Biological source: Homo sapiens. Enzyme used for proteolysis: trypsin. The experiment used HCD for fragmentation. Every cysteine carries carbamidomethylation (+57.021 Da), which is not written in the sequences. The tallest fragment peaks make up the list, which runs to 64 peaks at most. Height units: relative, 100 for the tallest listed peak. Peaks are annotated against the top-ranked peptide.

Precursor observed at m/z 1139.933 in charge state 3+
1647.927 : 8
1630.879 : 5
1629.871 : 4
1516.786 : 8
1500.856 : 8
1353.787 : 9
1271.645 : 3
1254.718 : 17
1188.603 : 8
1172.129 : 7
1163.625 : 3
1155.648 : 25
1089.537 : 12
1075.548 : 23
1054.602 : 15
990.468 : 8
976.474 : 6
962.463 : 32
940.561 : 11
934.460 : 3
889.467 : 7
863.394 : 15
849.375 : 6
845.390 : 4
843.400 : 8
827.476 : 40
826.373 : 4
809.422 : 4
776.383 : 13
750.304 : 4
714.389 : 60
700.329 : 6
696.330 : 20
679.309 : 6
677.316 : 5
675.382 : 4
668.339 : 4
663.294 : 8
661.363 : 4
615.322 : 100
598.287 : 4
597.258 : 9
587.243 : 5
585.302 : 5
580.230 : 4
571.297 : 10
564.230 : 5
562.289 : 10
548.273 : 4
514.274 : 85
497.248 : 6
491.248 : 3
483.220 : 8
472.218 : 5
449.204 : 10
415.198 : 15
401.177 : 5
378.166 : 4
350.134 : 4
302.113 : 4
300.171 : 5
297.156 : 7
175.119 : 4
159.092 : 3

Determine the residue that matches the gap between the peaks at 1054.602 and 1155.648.
Between the peaks lies a gap of 101.046, matching threonine (T), for which the residue mass is 101.048.

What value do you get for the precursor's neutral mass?
The calculation (m/z − 1.00728) × 3 returns 3416.777 Da.

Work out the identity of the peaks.
* 615.322 = y5
* 714.389 = y6
* 827.476 = y7
* 962.463 = b8
* 1155.648 = y10
* 1075.548 = b9
* 1254.718 = y11
* 863.394 = b7
* 1054.602 = y9
* 415.198 = b3
* 940.561 = y8
* 449.204 = int. VADY
* 1353.787 = y12
* 1647.927 = y14
* 483.220 = int. PAQGE
* 1500.856 = y13
* 297.156 = int. PAQ
* 1172.129 = y21(2+)
* 700.329 = b6
* 497.248 = y4-NH3
* 300.171 = b2
* 585.302 = b5
* 472.218 = int. WDVA
* 845.390 = b7-H2O
* 378.166 = int. DYV
* 175.119 = y1
* 350.134 = int. ADY
* 302.113 = int. WD
* 491.248 = int. DYVI
* 1163.625 = y21-NH3(2+)
* 159.092 = imm(W)

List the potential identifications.
IWDVADYVIPAQGENVFFVVTNLIVTPNQR, 99%